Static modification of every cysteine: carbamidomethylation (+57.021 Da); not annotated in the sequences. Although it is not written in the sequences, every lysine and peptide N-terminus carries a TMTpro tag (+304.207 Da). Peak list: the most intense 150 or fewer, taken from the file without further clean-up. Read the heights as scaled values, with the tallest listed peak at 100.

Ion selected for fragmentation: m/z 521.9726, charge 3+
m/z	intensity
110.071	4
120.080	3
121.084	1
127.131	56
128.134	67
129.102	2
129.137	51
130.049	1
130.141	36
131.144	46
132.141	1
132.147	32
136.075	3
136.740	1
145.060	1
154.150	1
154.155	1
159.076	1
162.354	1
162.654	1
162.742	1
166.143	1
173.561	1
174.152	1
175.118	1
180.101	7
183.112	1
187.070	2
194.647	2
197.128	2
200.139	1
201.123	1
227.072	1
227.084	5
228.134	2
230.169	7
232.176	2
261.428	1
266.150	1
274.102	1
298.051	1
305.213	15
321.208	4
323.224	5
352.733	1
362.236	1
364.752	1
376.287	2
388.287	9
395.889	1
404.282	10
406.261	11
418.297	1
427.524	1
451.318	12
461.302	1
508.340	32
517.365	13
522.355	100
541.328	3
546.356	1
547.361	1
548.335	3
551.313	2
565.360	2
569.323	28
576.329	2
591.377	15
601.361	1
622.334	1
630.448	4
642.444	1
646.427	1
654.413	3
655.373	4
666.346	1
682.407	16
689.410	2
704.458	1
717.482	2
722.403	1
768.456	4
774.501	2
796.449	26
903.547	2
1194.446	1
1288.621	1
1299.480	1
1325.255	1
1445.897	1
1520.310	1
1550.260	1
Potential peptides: {"TYLNLM[+15.9949]GK": 0.99}
Molecular formula: C58[13C]14H120N12[15N]4O19S
Calculated monoisotopic mass: 1562.8987 Da
Bonds covered: 7 of 7
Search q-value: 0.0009
Organism: Rattus norvegicus
Stretches of unproven order: none
Peak annotations:
ion	m/z
tag reporter	127.131
tag reporter	128.134
tag reporter	129.137
tag reporter	130.141
tag reporter	131.144
tag reporter	132.141
tag reporter	132.147
Y immonium	136.075
int. LN-CO	200.139
int. LN	228.134
cleaved tag	305.213
b1	406.261
y1	451.318
y2	508.340
a2	541.328
b2-H2O	551.313
b2	569.323
y3-CH4SO	591.377
a3	654.413
y3	655.373
b3	682.407
y4-CH4SO	704.458
y4	768.456
b4	796.449

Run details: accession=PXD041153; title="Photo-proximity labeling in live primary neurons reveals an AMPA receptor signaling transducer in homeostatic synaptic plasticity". The sample was taken from Rattus norvegicus. The sample: material: primary neurons. Digested with trypsin. Measurements were performed with Orbitrap Exploris 480 as the instrument. Fragment peaks have been charge-reduced to 1+ wherever their charge could be determined.